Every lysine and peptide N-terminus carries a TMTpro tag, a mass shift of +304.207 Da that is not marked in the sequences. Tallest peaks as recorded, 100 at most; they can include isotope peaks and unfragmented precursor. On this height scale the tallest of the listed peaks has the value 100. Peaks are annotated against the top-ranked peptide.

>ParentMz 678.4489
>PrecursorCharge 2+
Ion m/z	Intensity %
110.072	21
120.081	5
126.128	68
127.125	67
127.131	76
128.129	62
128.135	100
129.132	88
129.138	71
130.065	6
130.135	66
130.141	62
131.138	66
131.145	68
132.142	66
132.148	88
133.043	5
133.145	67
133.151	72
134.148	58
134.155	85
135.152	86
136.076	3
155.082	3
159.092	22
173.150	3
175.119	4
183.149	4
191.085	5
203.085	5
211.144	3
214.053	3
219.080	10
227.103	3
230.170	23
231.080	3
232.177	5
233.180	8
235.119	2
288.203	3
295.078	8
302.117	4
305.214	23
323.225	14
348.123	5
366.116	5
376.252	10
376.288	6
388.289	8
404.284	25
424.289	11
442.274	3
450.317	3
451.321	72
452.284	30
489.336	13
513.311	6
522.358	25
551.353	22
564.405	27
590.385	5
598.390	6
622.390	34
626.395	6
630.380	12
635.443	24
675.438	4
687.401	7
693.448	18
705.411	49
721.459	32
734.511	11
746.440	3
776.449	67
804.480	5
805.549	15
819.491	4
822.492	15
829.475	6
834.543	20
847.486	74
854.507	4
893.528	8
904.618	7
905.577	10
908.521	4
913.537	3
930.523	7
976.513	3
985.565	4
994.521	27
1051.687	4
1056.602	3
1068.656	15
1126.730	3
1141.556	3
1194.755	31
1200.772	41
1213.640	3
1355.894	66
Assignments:
120.08: immonium F
126.13: reporter
127.13: reporter
127.13: reporter
128.13: reporter
128.14: reporter
129.13: reporter
129.14: reporter
130.14: reporter
130.14: reporter
131.14: reporter
131.15: reporter
132.14: reporter
132.15: reporter
133.15: reporter
133.15: reporter
134.15: reporter
134.16: reporter
135.15: reporter
305.21: cleaved tag
424.29: a1
451.32: y1
452.28: b1
522.36: y2
551.35: b2
622.39: b3
635.44: y3
721.46: b4
734.51: y4
805.55: y5
834.54: b5
904.62: y6
905.58: b6
1355.89: precursor
Suggested sequence: FVAVLAK [0.98]
Calculated mass: 1354.8834 Da; Backbone bonds with an ion: 6 of 6; Source protein: Sulfhydryl oxidase 1 (QSOX1, O00391); Neutral mass: 1354.883 Da

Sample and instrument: The specimen is from Homo sapiens. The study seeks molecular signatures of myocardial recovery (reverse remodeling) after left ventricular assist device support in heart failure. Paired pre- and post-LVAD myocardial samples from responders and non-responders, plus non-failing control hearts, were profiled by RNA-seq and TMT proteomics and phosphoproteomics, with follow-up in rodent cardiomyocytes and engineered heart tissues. enzyme=trypsin. The peptides were measured on Q Exactive HF-X. Charge deconvolution was applied to those fragments whose charge was readable.